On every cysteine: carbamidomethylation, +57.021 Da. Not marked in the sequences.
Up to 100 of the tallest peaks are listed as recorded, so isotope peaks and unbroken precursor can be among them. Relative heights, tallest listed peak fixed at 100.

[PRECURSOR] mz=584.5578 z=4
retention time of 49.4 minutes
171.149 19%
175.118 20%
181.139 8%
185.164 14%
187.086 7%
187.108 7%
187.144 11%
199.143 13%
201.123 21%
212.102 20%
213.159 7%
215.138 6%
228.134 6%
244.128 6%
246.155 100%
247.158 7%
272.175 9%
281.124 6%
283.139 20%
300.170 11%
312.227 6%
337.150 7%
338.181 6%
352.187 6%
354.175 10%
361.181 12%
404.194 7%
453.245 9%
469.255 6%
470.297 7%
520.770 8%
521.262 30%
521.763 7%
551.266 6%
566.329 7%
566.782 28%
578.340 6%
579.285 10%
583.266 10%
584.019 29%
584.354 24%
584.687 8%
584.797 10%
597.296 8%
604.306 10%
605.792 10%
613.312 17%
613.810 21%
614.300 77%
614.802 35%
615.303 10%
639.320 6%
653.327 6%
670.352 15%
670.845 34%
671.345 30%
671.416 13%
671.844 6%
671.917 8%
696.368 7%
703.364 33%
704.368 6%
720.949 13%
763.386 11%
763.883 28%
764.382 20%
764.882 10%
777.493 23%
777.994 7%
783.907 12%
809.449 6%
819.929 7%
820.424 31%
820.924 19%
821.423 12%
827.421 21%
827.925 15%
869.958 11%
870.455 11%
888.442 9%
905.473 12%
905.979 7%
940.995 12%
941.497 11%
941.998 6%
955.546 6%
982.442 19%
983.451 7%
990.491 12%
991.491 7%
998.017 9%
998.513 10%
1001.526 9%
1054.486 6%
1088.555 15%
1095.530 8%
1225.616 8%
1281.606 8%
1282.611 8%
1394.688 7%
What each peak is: 175.118 [y1]; 244.128 [b3]; 246.155 [y2]; 247.158 [y2 isotope]; 283.139 [PNA internal]; 354.175 [PNAA internal]; 361.181 [y3]; 453.245 [PNAAV internal]; 521.262 [y9^2+]; 521.763 [y9^2+ isotope]; 566.329 [PNAAVL internal]; 579.285 [b7-H2O]; 597.296 [b7]; 605.792 [y10-NH3^2+]; 614.300 [y10^2+]; 614.802 [y10^2+ isotope]; 615.303 [y10^2+ 2nd isotope]; 670.845 [y11^2+]; 671.345 [y11^2+ isotope]; 671.844 [y11^2+ 2nd isotope]; 696.368 [b8]; 763.883 [y12^2+]; 764.382 [y12^2+ isotope]; 764.882 [y12^2+ 2nd isotope]; 809.449 [b9]; 820.424 [y13^2+]; 820.924 [y13^2+ isotope]; 821.423 [y13^2+ 2nd isotope]; 869.958 [y14^2+]; 870.455 [y14^2+ isotope]; 905.473 [y15^2+]; 905.979 [y15^2+ isotope]; 940.995 [y16^2+]; 941.497 [y16^2+ isotope]; 941.998 [y16^2+ 2nd isotope]; 998.017 [y17^2+]; 998.513 [y17^2+ isotope]
Match: VGSPNAAVLWLWSSHNRVN[+0.9840]AR
Probability: 98%
Monoisotopic mass: 2334.1981 Da; Precursor error: +1.7 ppm; Intensity explained: 48%; Backbone bonds with an ion: 13 of 20; Protein match: Sulfhydryl oxidase 1 (QSOX1, O00391); Residues: 467-487; Taxon: Homo sapiens; Precursor neutral mass: 2334.202 Da; Residues whose order the peaks leave open: V1-S3, S13-V18
Looks chimeric with: VSDILHSIFSSYKEK, 3+, precursor 584.98. Ions: 187.108 [b2]; 888.442 [y7]; 1001.526 [y8]; 1088.555 [y9]; 1225.616 [y10]

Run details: Sample species: Homo sapiens. Sample conditions: strain: MDA-MB-231; material: conditioned medium (secretome); method: SILAC, Q Exactive. The protease used was trypsin. Fragmentation technique: HCD.